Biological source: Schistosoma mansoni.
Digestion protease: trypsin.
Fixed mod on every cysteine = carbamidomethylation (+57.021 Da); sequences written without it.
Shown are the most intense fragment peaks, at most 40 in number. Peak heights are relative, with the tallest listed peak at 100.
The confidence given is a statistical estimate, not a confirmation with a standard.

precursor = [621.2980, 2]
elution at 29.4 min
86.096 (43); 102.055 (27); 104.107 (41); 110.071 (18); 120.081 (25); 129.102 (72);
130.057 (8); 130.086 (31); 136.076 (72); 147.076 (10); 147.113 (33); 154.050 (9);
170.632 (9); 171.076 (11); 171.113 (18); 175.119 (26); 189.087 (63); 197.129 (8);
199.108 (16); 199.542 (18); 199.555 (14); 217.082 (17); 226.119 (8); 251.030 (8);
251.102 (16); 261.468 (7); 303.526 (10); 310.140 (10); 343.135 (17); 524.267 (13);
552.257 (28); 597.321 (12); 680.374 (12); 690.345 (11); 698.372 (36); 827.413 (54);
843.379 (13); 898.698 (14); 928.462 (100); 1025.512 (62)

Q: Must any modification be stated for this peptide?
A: No, there is none to report.

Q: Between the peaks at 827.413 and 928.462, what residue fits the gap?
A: Observed difference: 101.049. Matching residue: threonine (T). Residue mass: 101.048.

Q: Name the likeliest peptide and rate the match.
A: {"SEPTETYSSIK": 0.99}

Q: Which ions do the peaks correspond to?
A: imm. L/I at 86.096 | imm. E at 102.055 | y1-H2O at 129.102 | y1-NH3 at 130.086 | imm. Y at 136.076 | y1 at 147.113 | internal PT-CO at 171.113 | a2 at 189.087 | internal PT at 199.108 | b2 at 217.082 | internal YS at 251.102 | y5 at 597.321 | y6 at 698.372 | y7 at 827.413 | y8 at 928.462 | y9 at 1025.512

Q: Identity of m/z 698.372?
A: m/z 698.372 represents y6, namely the last 6 residues (TYSSIK), charge 1+.

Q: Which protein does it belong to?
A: Titin (A0A5K4F423), residues 2128 to 2138.